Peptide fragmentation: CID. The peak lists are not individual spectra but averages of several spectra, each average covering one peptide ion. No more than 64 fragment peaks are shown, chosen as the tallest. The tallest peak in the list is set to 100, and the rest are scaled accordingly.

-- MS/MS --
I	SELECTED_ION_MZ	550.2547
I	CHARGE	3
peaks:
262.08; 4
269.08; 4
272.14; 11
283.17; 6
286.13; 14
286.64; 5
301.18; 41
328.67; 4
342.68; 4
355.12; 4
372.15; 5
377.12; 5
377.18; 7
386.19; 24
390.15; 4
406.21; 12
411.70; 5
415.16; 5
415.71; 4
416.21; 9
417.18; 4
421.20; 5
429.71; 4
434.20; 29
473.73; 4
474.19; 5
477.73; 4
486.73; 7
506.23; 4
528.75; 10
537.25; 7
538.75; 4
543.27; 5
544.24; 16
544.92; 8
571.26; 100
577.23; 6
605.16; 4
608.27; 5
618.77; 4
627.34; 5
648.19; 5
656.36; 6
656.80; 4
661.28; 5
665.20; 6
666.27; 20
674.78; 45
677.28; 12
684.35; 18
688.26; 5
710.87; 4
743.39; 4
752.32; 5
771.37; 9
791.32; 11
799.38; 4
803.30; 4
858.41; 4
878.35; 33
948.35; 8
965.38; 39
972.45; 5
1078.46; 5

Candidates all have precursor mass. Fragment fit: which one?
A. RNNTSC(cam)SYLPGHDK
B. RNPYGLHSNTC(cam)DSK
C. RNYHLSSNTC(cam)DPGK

C, peptide RNYHLSSNTC(cam)DPGK.

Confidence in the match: 99%
Fragment ions: b_4+ (571.26), b_11++ (674.78), y_3+ (301.18), y_9+ (965.38), y_8+ (878.35), b_3+ (434.20), b_6++ (386.19), b_11-NH3++ (666.27), b_5+ (684.35), parent-H2O+++ (544.24), b_4++ (286.13), a_3+ (406.21), y_6+ (677.28), y_7+ (791.32), b_9-NH3++ (528.75), y_4+ (416.21), b_6+ (771.37), y_9-NH3+ (948.35), b_8++ (486.73), b_6-H2O++ (377.18), b_9++ (537.25), a_5+ (656.36), y_3-H2O+ (283.17), y_9-H2O++ (474.19), b_8+ (972.45), b_7-NH3++ (421.20), y_11++ (608.27), int NYH (415.16), a_4+ (543.27), b_4++ M+1 (286.64), y_10+ (1078.46), b_5++ (342.68), int SSNT (390.15), b_7+ (858.41), int TC(cam) (262.08), a_6+ (743.39), b_3-NH3+ (417.18), b_7++ (429.71), b_8-H2O++ (477.73)